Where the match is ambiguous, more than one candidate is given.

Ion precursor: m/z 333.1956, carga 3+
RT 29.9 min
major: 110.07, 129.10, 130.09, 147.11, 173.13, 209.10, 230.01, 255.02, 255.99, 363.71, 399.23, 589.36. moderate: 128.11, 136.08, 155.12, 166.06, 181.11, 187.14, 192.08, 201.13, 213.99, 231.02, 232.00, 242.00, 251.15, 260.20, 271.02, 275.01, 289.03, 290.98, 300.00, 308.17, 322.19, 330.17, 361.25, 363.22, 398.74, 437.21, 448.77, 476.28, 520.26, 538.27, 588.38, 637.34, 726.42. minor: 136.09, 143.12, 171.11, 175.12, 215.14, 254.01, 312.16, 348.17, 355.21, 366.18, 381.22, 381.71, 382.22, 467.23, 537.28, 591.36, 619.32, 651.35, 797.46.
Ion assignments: 147.11: y1 +K | 260.20: y2 +L | 361.25: y3 +T | 476.28: y4 +N[+0.9840] | 589.36: y5 +L | 726.42: y6 +H | 363.71: y6^2 | 797.46: y7 +A | 399.23: y7^2 | 448.77: y8^2 +V | 201.13: b2 +TV | 637.34: b6 | 129.10: y1-H2O | 130.09: y1-NH3 | 619.32: b6-H2O | 173.13: a2 | 143.12: int(VA-CO) | 171.11: int(VA) | 181.11: int(AH-CO) | 187.14: int(TL-CO) | 209.10: int(AH) | 215.14: int(TL) | 251.15: int(HL) | 308.17: int(VAH) | 312.16: int(LN[+0.9840]T-H2O) | 322.19: int(AHL) | 330.17: int(LN[+0.9840]T) | 366.18: int(HLN[+0.9840]) | 467.23: int(HLN[+0.9840]T) | 110.07: imm(H)
ID: TVAHLN[+0.9840]TLK [0.99]
Precursor mass error: +4.6 ppm
Protein match: PiggyBac transposable element-derived protein 1 (PGBD1, Q96JS3)
Protein's organism: Homo sapiens
Measured neutral mass: 996.565 Da

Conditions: Species of origin: Homo sapiens. The peptides result from digestion with trypsin. Acquired with HCD fragmentation.